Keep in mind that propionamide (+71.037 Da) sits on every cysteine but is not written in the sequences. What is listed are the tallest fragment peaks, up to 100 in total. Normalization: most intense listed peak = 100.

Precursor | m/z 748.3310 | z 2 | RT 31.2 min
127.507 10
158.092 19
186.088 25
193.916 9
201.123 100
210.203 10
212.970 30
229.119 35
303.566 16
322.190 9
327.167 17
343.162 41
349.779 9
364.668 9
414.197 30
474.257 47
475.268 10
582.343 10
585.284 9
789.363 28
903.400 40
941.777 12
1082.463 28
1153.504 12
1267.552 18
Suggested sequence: unknown
Precursor neutral mass: 1494.647 Da

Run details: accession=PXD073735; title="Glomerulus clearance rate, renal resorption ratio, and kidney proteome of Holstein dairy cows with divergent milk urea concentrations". The sample material stems from Bos taurus. Sample conditions: strain: German Holstein; material: kidney cortex and medulla; medium: total mixed ration, 15% crude protein. Digestion enzyme: trypsin. Which instrument? Q Exactive HF.